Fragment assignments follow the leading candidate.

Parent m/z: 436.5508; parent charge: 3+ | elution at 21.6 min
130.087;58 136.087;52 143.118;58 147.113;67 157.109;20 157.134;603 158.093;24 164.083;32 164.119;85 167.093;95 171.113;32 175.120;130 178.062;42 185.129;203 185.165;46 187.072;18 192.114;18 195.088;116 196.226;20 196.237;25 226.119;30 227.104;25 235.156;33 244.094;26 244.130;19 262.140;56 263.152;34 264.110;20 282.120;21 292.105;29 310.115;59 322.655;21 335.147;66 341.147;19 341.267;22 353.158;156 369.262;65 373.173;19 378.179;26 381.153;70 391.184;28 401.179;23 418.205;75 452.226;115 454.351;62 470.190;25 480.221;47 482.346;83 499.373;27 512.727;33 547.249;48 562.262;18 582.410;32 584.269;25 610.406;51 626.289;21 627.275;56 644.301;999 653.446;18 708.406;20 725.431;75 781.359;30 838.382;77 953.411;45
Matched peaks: y1 (175.120), y3 (418.205), y4 (547.249), y5 (644.301), y5²⁺ (322.655), y6 (781.359), y6²⁺ (391.184), y7 (838.382), y8 (953.411), y9²⁺ (512.727), y10²⁺ (562.262), b2 (185.129), y1-H2O (157.109), y1-NH3 (158.093), y3-NH3 (401.179), y5-H2O (626.289), y5-NH3 (627.275), a2 (157.134), int(VA-CO) (143.118), int(GH-CO) (167.093), int(VA) (171.113), int(AD) (187.072), int(GH) (195.088), int(PE) (227.104), int(EN) (244.094), int(DGH) (310.115), int(PEN) (341.147), int(ADGH) (381.153), int(PENE) (470.190)
Shortlist: {"ALVADGHPENER": "99%"}
Elemental formula: C54H86N18O20
Error: +3.0 ppm
Cleavages seen: 9 of 11
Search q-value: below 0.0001
From protein: Spectrin beta chain (SPTBN1, F6UM00)
Residues: 1644-1655
Neutral mass: 1306.631 Da

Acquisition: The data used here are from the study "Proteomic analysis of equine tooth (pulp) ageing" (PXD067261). The sample is from Equus caballus. The sample: material: dental pulp of cheek tooth; extract: guanidine hydrochloride extract. The peptides come from proteins digested with trypsin. Instrument: Q Exactive HF.